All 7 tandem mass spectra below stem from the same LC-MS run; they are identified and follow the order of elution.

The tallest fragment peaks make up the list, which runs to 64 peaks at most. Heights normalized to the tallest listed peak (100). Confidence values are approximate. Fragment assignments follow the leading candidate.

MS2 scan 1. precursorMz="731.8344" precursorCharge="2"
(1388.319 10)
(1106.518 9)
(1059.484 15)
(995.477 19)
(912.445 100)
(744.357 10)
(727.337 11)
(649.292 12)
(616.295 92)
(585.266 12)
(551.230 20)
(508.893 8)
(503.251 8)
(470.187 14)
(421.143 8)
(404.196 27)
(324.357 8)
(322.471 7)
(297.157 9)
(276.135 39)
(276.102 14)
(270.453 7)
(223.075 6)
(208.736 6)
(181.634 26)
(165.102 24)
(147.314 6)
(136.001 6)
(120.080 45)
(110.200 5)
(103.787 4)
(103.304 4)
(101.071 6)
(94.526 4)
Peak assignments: y5 = 616.295 | y6 +Q = 744.357 | y8 +PA = 912.445 | y9 +M[Oxidation] = 1059.484 | b2 +FQ = 276.135 | b3 +Q = 404.196 | b4 +M[Oxidation] = 551.230 | y6-NH3 = 727.337 | y9-CH4SO = 995.477 | y10-H2O++ = 585.266 | y11-H2O++ = 649.292 | internal-QM[Oxidation] = 276.102 | internal-PAQ = 297.157 | internal-PNEE = 470.187 | immonium Q = 101.071 | immonium F = 120.080
Candidates:
* FQQM[Oxidation]PAQPNEEK: probable, 90%
Order taken from the database: F1-Q2, P5-A6, P8-K12

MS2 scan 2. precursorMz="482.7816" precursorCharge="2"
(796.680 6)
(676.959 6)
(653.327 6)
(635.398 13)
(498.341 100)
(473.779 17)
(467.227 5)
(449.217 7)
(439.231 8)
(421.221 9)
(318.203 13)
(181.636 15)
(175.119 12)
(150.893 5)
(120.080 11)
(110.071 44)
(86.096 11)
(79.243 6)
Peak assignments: y1 +R = 175.119 | y4 +PIL = 498.341 | y5 +H = 635.398 | y5++ = 318.203 | b4 = 467.227 | b4-H2O = 449.217 | a4 = 439.231 | parent-H2O++ = 473.779 | immonium L/I = 86.096 | immonium H = 110.071
Candidates:
* ESLHPILR: probable, 90%
Order taken from the database: E1-L3, P5-L7

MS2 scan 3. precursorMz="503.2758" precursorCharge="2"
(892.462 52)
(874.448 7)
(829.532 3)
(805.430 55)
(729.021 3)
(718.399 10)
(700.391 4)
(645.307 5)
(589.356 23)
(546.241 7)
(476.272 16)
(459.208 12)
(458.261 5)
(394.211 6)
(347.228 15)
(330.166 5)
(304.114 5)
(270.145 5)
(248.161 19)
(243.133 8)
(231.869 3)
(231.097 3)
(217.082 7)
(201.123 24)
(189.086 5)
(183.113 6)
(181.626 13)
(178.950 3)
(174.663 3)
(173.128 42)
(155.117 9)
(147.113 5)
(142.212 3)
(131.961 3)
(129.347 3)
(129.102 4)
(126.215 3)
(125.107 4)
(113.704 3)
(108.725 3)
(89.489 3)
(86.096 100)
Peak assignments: y1 +K = 147.113 | y2 +T = 248.161 | y3 +V = 347.228 | y4 +E = 476.272 | y5 +I = 589.356 | y6 +E = 718.399 | y7 +S = 805.430 | y8 +S = 892.462 | b2 +LS = 201.123 | y1-H2O = 129.102 | y4-H2O = 458.261 | y6-H2O = 700.391 | y7-H2O++ = 394.211 | y8-H2O = 874.448 | b2-H2O = 183.113 | b3-H2O = 270.145 | a2 = 173.128 | internal-SE-CO = 189.086 | internal-SE = 217.082 | internal-EI = 243.133 | internal-SSE = 304.114 | internal-SEI = 330.166 | internal-SEIE = 459.208 | immonium L/I = 86.096
Candidates:
* LSSEIEVTK: confident, 99%
Order taken from the database: none

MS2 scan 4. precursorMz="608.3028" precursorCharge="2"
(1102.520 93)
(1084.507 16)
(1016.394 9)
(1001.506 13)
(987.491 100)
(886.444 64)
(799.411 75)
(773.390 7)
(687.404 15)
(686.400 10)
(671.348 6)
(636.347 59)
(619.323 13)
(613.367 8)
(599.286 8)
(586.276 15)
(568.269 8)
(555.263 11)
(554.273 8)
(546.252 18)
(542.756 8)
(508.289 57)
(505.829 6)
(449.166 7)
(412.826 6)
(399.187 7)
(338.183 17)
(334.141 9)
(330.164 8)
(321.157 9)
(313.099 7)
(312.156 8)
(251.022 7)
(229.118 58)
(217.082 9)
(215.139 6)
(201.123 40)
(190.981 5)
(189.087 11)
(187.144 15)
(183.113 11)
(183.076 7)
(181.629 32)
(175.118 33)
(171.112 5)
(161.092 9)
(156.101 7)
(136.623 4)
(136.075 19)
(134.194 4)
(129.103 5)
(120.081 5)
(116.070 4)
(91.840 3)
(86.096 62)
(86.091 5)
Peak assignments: y1 +R = 175.118 | y2 +Y = 338.183 | y4 +GI = 508.289 | y5 +Q = 636.347 | y6 +Y = 799.411 | y7 +S = 886.444 | y8 +T = 987.491 | y9 +D = 1102.520 | b2 +ID = 229.118 | b3 +T = 330.164 | y2-NH3 = 321.157 | y5-NH3 = 619.323 | y9-H2O = 1084.507 | y9-H2O++ = 542.756 | b3-H2O = 312.156 | b4-H2O = 399.187 | a2 = 201.123 | internal-TS-CO = 161.092 | internal-GI = 171.112 | internal-TS = 189.087 | internal-DT = 217.082 | immonium L/I = 86.096 | immonium Y = 136.075
Candidates:
* IDTSYQGIYR: confident, 99%
Order taken from the database: G7-I8

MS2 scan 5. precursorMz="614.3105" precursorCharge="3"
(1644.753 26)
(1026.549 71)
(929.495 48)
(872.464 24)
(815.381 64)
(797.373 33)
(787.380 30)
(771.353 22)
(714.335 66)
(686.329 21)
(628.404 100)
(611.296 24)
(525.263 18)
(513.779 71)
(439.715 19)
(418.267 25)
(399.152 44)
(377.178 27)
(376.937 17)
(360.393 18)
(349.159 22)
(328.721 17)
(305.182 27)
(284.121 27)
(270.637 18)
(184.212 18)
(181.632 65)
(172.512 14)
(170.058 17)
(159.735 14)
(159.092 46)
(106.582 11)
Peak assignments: y3 +ASK = 305.182 | y4 +L = 418.267 | y6 +PL = 628.404 | y9 +GED = 929.495 | y10 +P = 1026.549 | y10++ = 513.779 | b6 = 714.335 | b7 +T = 815.381 | b6-NH3++ = 349.159 | b7-H2O = 797.373 | internal-PGED = 399.152 | immonium W = 159.092
Candidates:
* WGRGQETPGEDPLLASK: probable, 90%
Order taken from the database: W1-E6, G9-D11, P12-L13, A15-K17

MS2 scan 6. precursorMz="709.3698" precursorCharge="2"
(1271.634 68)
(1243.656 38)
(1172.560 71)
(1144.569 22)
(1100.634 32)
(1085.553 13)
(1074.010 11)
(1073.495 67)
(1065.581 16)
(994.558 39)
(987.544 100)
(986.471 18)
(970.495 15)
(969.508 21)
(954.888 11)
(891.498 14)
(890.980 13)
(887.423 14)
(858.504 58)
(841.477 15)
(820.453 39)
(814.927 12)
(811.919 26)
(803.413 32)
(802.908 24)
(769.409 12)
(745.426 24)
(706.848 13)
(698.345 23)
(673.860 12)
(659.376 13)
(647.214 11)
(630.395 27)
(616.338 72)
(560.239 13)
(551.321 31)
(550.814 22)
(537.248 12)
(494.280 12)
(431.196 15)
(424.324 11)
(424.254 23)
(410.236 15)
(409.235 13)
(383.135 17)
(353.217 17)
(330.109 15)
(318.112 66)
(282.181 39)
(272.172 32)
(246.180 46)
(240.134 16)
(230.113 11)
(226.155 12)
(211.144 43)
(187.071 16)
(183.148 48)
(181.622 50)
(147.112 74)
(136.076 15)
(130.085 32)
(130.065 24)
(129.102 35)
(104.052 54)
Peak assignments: y1 +K = 147.112 | y2 +V = 246.180 | y5 +REV = 630.395 | y6 +D = 745.426 | y7 +L = 858.504 | y8 +E = 987.544 | y8++ = 494.280 | y9 +L = 1100.634 | y9++ = 550.814 | y10++ +M = 616.338 | y11++ +D = 673.860 | b2 +AD = 187.071 | b3 +M = 318.112 | b4 +L = 431.196 | b5 +E = 560.239 | b9 = 1073.495 | b9++ = 537.248 | b10 +V = 1172.560 | b11 +V = 1271.634 | y1-H2O = 129.102 | y1-NH3 = 130.085 | y7-NH3 = 841.477 | a10 = 1144.569 | immonium M = 104.052
Candidates:
* ADMLELDREVVK: confident, 99%
Order taken from the database: R8-E9

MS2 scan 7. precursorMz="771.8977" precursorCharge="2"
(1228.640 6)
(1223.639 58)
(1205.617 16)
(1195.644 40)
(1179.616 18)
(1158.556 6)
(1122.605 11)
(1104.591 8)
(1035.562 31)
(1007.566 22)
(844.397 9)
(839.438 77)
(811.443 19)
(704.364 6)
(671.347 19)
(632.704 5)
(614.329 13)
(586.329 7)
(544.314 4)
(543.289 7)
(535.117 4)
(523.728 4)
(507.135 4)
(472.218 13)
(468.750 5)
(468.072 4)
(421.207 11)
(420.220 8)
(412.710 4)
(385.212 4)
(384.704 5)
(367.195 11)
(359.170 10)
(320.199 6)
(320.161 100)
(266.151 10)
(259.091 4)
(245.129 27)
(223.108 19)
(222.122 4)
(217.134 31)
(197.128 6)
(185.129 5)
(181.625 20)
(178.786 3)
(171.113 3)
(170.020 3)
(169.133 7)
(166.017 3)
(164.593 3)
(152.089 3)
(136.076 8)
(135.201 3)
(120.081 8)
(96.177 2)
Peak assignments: y2 +FG = 223.108 | y3 +P = 320.161 | y4 +T = 421.207 | y7 +PVS = 704.364 | b3 +RSD = 359.170 | b5 +AL = 543.289 | b6 +A = 614.329 | b7 +G = 671.347 | b8++ +P = 384.704 | b9 +A = 839.438 | b9++ = 420.220 | b10++ +P = 468.750 | b11 +V = 1035.562 | b12 +S = 1122.605 | b13 +T = 1223.639 | b12-H2O = 1104.591 | b13-H2O = 1205.617 | a6 = 586.329 | a9 = 811.443 | a11 = 1007.566 | a13 = 1195.644 | internal-PV-CO = 169.133 | internal-AL = 185.129 | internal-PV = 197.128 | internal-PF-CO = 217.134 | internal-PF = 245.129 | internal-PAP = 266.151 | internal-PVST = 385.212 | immonium F = 120.081
Candidates:
* RSDALAGPAPVSTPFG: confident, 99%
Order taken from the database: R1-D3, A4-L5, F15-G16

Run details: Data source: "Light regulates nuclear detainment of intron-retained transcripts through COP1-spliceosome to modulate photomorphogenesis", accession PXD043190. The sample under study is from Arabidopsis thaliana. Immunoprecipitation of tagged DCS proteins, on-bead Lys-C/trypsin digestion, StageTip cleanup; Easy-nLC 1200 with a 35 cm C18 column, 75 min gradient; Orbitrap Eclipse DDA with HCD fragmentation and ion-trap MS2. Conditions of this sample: genotype: DCS1 overexpression (YFP tag); treatment: immunoprecipitation bait DCS1 (YFP tag). Digestion: trypsin. The method of fragmentation was HCD.